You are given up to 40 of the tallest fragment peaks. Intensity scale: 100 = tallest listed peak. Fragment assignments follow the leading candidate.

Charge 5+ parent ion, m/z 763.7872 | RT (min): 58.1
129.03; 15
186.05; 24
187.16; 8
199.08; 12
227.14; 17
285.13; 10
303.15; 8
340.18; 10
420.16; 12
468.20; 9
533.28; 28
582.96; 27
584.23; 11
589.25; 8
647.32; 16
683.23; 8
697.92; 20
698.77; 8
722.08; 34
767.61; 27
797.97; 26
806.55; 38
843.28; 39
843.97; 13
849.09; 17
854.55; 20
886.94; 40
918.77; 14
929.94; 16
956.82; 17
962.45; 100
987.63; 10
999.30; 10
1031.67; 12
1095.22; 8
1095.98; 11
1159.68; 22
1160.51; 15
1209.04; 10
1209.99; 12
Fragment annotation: 533.28 y9^2 | 582.96 y10^2 +V | 647.32 y11^2 +E | 697.92 y12^2 +T | 797.97 y14^2 +AE | 854.55 y15^2 +I | 987.63 y17^2 +HE | 1095.98 y19^2 +ES | 1159.68 y20^2 +Q | 1209.04 y21^2 +V | 806.55 y21^3 | 886.94 y23^3 +LQ | 929.94 y24^3 +E | 962.45 y25^3 +P | 186.05 b2 +AN | 285.13 b3 +V | 843.28 y22-H2O^3 | 683.23 b7-H2O | 584.23 y5 or b6-H2O
Leading candidate: ANVSETVTEPELQVQESHEIAETEVPEVRPSKPR, probability 99%
Modified residues: none
Calculated mass: 3813.9021 Da
Bond coverage: 15 of 33
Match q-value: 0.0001
Precursor neutral mass: 3813.900 Da
Order not shown by the fragments: A1-N2, S4-E9, L12-Q13, E16-S17, H18-E19, A21-E22, P26-R34

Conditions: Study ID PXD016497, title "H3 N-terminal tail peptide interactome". The sample derives from Xenopus laevis. Experimental condition: material: egg extract; extract: biotinylated H3.3 N-terminal tail peptide pull-down, streptavidin beads. Proteins were digested with trypsin. How were the spectra acquired? On Orbitrap Fusion, using HCD. Fragment tolerance: 0.5 m/z.